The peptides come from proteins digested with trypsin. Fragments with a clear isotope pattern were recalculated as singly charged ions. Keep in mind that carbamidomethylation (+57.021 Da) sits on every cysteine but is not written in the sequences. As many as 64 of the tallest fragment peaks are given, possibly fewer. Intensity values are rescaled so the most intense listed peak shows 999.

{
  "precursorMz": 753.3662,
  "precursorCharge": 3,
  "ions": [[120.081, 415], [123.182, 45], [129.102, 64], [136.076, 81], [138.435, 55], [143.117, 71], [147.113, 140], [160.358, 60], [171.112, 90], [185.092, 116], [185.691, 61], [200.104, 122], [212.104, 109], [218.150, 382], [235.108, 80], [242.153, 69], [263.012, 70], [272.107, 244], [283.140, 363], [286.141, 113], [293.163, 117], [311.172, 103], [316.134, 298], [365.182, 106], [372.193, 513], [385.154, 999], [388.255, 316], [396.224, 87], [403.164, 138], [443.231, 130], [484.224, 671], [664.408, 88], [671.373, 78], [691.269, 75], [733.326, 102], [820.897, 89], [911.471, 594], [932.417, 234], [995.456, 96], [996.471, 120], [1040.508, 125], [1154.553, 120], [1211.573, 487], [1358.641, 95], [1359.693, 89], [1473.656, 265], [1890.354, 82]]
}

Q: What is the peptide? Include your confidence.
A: [Acetyl]-AAMSVIGIDFGNESCYIAVAK
Posterior probability: 99%
Alternative assignments: none

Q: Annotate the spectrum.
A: 147.113 (y1), 218.150 (y2), 388.255 (y4), 664.408 (y6), 911.471 (y8), 1040.508 (y9), 1154.553 (y10), 1211.573 (y11), 1358.641 (y12), 1473.656 (y13), 185.092 (b2), 316.134 (b3), 403.164 (b4), 129.102 (y1-H2O), 385.154 (b4-H2O), 484.224 (b5-H2O), 143.117 (internal IG-CO), 171.112 (internal IG), 286.141 (internal GID), 120.081 (F immonium), 136.076 (Y immonium)

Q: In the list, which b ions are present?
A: b2, b3 and b4.

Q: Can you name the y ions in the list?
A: y1, y2, y4, y6, y8, y9, y10, y11, y12 and y13.

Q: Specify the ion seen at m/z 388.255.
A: That peak, m/z 388.255, is y4: the last 4 residues (AVAK), charge 1+.

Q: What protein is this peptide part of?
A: 97 kDa heat shock protein isoform X1 (LOC118263319, A0A9R0E939, Spodoptera frugiperda), residues 2 to 22; number of other genes with the same peptide: 3.